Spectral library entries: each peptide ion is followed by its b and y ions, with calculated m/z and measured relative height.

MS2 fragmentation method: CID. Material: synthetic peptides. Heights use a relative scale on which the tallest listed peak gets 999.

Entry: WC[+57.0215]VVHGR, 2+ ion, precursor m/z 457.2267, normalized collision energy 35
175.119  22 <y1>; 232.140  147 <y2>; 284.172  10 <y5^2+>; 341.660  4 <b5^2+>; 347.117  480 <b2>; 364.187  115 <y6^2+>; 369.199  262 <y3>; 370.171  34 <b6^2+>
446.186  206 <b3>; 468.268  485 <y4>; 545.254  69 <b4>; 567.336  999 <y5>; 682.313  94 <b5>; 727.367  140 <y6>; 739.334  19 <b6>

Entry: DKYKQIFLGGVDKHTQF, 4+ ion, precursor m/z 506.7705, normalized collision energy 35
166.086  167 <y1>; 179.101  1 <b4^3+>; 204.100  3 <b3^2+>; 220.787  3 <y5^3+>; 221.787  1 <b5^3+>; 244.129  97 <b2>; 259.129  8 <y6^3+>; 259.482  8 <b6^3+>
268.147  22 <b4^2+>; 292.152  65 <y7^3+>; 294.145  36 <y2>; 308.504  30 <b7^3+>; 311.159  7 <y8^3+>; 330.677  395 <y5^2+>; 332.177  76 <b5^2+>; 384.213  29 <b10^3+>
388.719  193 <b6^2+>; 395.193  55 <y3>; 407.193  81 <b3>; 416.884  85 <y11^3+>; 417.236  85 <b11^3+>; 437.725  158 <y7^2+>; 454.579  161 <y12^3+>; 455.578  25 <b12^3+>
462.253  283 <b7^2+>; 466.235  557 <y8^2+>; 494.746  463 <y9^2+>; 497.265  22 <y13^3+>; 498.277  492 <b13^3+>; 518.795  170 <b8^2+>; 532.251  54 <y4>; 535.287  174 <b4>
547.306  53 <b9^2+>; 551.288  505 <y10^2+>; 575.816  192 <b10^2+>; 577.646  150 <b15^3+>; 594.318  881 <y15^3+>; 624.822  999 <y11^2+>; 637.016  28 <y16^3+>; 660.346  71 <y5>
663.346  86 <b5>; 681.364  303 <y12^2+>; 682.864  322 <b12^2+>; 745.394  106 <y13^2+>; 746.912  75 <b13^2+>; 775.373  90 <y6>; 776.430  138 <b6>; 809.441  28 <y14^2+>
815.441  8 <b14^2+>; 865.965  17 <b15^2+>; 874.442  12 <y7>; 923.499  59 <b7>; 931.463  7 <y8>; 988.485  28 <y9>; 1036.583  18 <b8>; 1093.604  3 <b9>
1101.569  1 <y10>; 1249.694  3 <b11>; 1364.721  2 <b12>

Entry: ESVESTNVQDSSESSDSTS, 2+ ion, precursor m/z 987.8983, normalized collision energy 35
294.130  25 <y3>; 409.157  18 <y4>; 445.193  66 <b4>; 496.189  88 <y5>; 583.221  168 <y6>; 633.273  81 <b6>; 712.263  110 <y7>; 747.316  128 <b7>
799.295  195 <y8>; 846.384  546 <b8>; 886.327  185 <y9>; 974.443  327 <b9>; 1001.354  180 <y10>; 1089.469  197 <b10>; 1129.413  999 <y11>; 1176.501  157 <b11>
1228.481  170 <y12>; 1263.534  137 <b12>; 1342.524  325 <y13>; 1392.576  353 <b13>; 1443.572  16 <y14>; 1479.608  75 <b14>; 1530.604  233 <y15>; 1566.640  34 <b15>
1659.646  55 <y16>; 1681.667  247 <b16>; 1768.699  49 <b17>

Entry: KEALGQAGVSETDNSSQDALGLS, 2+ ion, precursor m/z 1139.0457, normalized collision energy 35
329.182  2 <b3>; 389.239  14 <y4>; 442.266  80 <b4>; 460.277  39 <y5>; 499.287  49 <b5>; 575.304  29 <y6>; 586.301  14 <b12^2+>; 627.346  117 <b6>
698.383  177 <b7>; 703.362  57 <y7>; 744.352  19 <b15^2+>; 755.405  51 <b8>; 790.394  51 <y8>; 854.473  591 <b9>; 877.426  85 <y9>; 909.411  141 <b18^2+>
941.505  137 <b10>; 944.930  151 <b19^2+>; 991.469  86 <y10>; 1001.472  482 <b20^2+>; 1029.982  300 <b21^2+>; 1070.548  250 <b11>; 1086.524  999 <b22^2+>; 1106.496  280 <y11>
1171.595  133 <b12>; 1207.544  147 <y12>; 1286.622  226 <b13>; 1336.586  43 <y13>; 1400.665  120 <b14>; 1423.618  272 <y14>; 1487.697  129 <b15>; 1522.687  21 <y15>
1574.729  46 <b16>; 1579.708  141 <y16>; 1650.745  101 <y17>; 1702.788  134 <b17>; 1778.804  23 <y18>; 1817.815  74 <b18>; 1835.825  58 <y19>; 1888.852  98 <b19>
1948.909  28 <y20>

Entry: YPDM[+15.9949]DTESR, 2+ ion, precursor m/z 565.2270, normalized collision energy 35
175.119  8 <y1>; 261.123  41 <b2>; 262.151  185 <y2>; 304.138  1 <y5^2+>; 376.150  40 <b3>; 391.194  21 <y3>; 435.169  49 <y7^2+>; 483.695  999 <y8^2+>
492.241  120 <y4>; 523.186  15 <b4>; 607.268  90 <y5>; 638.213  73 <b5>; 739.260  6 <b6>; 754.304  72 <y6>; 868.303  141 <b7>; 869.331  274 <y7>
955.335  5 <b8>; 966.383  58 <y8>

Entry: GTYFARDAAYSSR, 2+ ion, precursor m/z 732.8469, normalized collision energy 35
262.151  39 <y2>; 322.140  30 <b3>; 349.183  79 <y3>; 385.177  21 <y7^2+>; 406.190  10 <b7^2+>; 463.228  20 <y8^2+>; 469.208  43 <b4>; 477.227  26 <b9^2+>
498.746  43 <y9^2+>; 512.246  146 <y4>; 540.245  37 <b5>; 572.281  49 <y10^2+>; 583.283  127 <y5>; 602.275  22 <b11^2+>; 645.791  91 <b12^2+>; 653.812  60 <y11^2+>
654.321  999 <y6>; 696.346  202 <b6>; 704.336  84 <y12^2+>; 769.348  321 <y7>; 811.373  719 <b7>; 882.410  79 <b8>; 925.449  38 <y8>; 953.448  189 <b9>
996.486  19 <y9>; 1116.511  195 <b10>; 1143.554  4 <y10>; 1203.543  85 <b11>; 1290.575  125 <b12>

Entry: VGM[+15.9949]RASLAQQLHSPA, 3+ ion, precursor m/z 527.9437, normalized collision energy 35
157.097  18 <b2>; 187.108  183 <y2>; 206.103  6 <y4^2+>; 266.139  6 <b5^2+>; 274.140  141 <y3>; 304.133  15 <b3>; 309.655  63 <b6^2+>; 326.674  89 <y6^2+>
366.197  146 <b7^2+>; 390.704  232 <y7^2+>; 401.716  453 <b8^2+>; 411.199  306 <y4>; 426.222  281 <y8^2+>; 460.234  131 <b4>; 465.745  908 <b9^2+>; 531.271  22 <b5>
586.316  377 <b11^2+>; 618.303  97 <b6>; 639.849  61 <y12^2+>; 652.341  448 <y6>; 654.846  545 <b12^2+>; 698.362  999 <b13^2+>; 713.367  196 <y13^2+>; 731.387  296 <b7>
741.878  173 <y14^2+>; 746.888  196 <b14^2+>; 780.400  366 <y7>; 802.424  345 <b8>; 851.437  142 <y8>; 930.483  80 <b9>; 964.521  16 <y9>; 1058.541  5 <b10>
1171.625  5 <b11>

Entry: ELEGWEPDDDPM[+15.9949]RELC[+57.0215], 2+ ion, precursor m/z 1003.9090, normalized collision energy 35
292.133  9 <y2>; 372.177  9 <b3>; 421.175  8 <y3>; 429.198  8 <b4>; 526.213  1 <y8^2+>; 577.276  30 <y4>; 583.726  2 <y9^2+>; 615.277  57 <b5>
632.253  49 <y10^2+>; 696.774  10 <y11^2+>; 724.312  6 <y5>; 744.320  199 <b6>; 789.814  16 <y12^2+>; 793.825  30 <b13^2+>; 818.324  123 <y13^2+>; 821.364  260 <y6>
841.373  13 <b7>; 858.346  92 <b14^2+>; 882.846  144 <y14^2+>; 914.888  487 <b15^2+>; 936.391  106 <y7>; 939.388  20 <y15^2+>; 956.400  20 <b8>; 1051.418  50 <y8>
1071.427  38 <b9>; 1166.445  24 <y9>; 1186.453  98 <b10>; 1263.498  999 <y10>; 1283.506  2 <b11>; 1392.541  219 <y11>; 1430.542  12 <b12>; 1578.620  18 <y12>
1586.643  22 <b13>; 1635.641  40 <y13>; 1715.685  38 <b14>; 1764.684  6 <y14>; 1828.769  23 <b15>

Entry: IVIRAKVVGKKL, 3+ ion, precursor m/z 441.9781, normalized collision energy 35
132.102  8 <y1>; 194.650  1 <y3^2+>; 213.160  79 <b2>; 223.160  1 <y4^2+>; 260.197  76 <y2>; 272.694  47 <y5^2+>; 277.195  1 <b5^2+>; 322.229  118 <y6^2+>
326.244  6 <b3>; 341.242  24 <b6^2+>; 386.276  7 <y7^2+>; 388.292  12 <y3>; 390.776  197 <b7^2+>; 421.795  6 <y8^2+>; 445.313  32 <y4>; 468.821  2 <b9^2+>
482.345  27 <b4>; 499.845  41 <y9^2+>; 532.869  132 <b10^2+>; 544.382  180 <y5>; 553.382  8 <b5>; 556.387  999 <y10^2+>; 596.916  117 <b11^2+>; 605.922  441 <y11^2+>
643.450  63 <y6>; 681.477  145 <b6>; 771.545  1 <y7>; 780.545  24 <b7>; 842.582  2 <y8>; 879.614  8 <b8>; 936.635  5 <b9>; 998.683  1 <y9>
1064.730  2 <b10>

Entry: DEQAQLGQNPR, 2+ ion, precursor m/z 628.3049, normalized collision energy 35
245.077  30 <b2>; 272.172  397 <y2>; 286.151  2 <y5^2+>; 373.135  123 <b3>; 386.215  399 <y3>; 406.722  6 <y7^2+>; 444.173  232 <b4>; 506.270  272 <y9^2+>
514.273  150 <y4>; 570.791  17 <y10^2+>; 571.295  999 <y5>; 572.231  486 <b5>; 684.379  495 <y6>; 685.315  819 <b6>; 742.337  112 <b7>; 812.437  240 <y7>
870.395  286 <b8>; 883.474  184 <y8>; 984.438  456 <b9>; 1011.533  18 <y9>; 1081.491  15 <b10>

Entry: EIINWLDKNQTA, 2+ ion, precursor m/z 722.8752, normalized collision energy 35
243.134  32 <b2>; 319.161  17 <y3>; 356.218  30 <b3>; 395.209  1 <y7^2+>; 433.204  22 <y4>; 470.261  21 <b4>; 488.248  2 <y8^2+>; 506.777  3 <b8^2+>
545.270  17 <y9^2+>; 561.299  65 <y5>; 563.798  45 <b9^2+>; 601.812  86 <y10^2+>; 627.828  403 <b10^2+>; 656.340  163 <b5>; 658.354  28 <y11^2+>; 676.326  161 <y6>
678.351  999 <b11^2+>; 769.424  80 <b6>; 789.410  142 <y7>; 884.451  84 <b7>; 975.489  44 <y8>; 1012.546  63 <b8>; 1089.532  91 <y9>; 1126.589  57 <b9>
1202.616  18 <y10>; 1254.648  155 <b10>; 1315.700  1 <y11>

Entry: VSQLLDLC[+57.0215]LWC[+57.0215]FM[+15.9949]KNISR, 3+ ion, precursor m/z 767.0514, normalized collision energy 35
245.143  2 <y4^2+>; 262.151  9 <y2>; 309.190  6 <y5^2+>; 315.166  41 <b3>; 375.235  6 <y3>; 428.250  82 <b4>; 456.242  19 <y7^2+>; 489.278  17 <y4>
536.257  90 <y8^2+>; 541.334  82 <b5>; 617.373  12 <y5>; 629.297  103 <y9^2+>; 656.361  38 <b6>; 685.839  84 <y10^2+>; 822.396  207 <y12^2+>; 879.910  835 <y13^2+>
905.938  12 <b14^2+>; 911.477  13 <y7>; 929.476  20 <b8>; 936.452  999 <y14^2+>; 962.960  15 <b15^2+>; 992.994  766 <y15^2+>; 1019.502  19 <b16^2+>; 1042.560  25 <b9>
1057.023  300 <y16^2+>; 1063.018  24 <b17^2+>; 1071.507  13 <y8>; 1228.639  14 <b10>; 1257.587  8 <y9>; 1370.671  1 <y10>; 1388.670  4 <b11>; 1535.739  1 <b12>
1643.786  1 <y12>; 1758.812  1 <y13>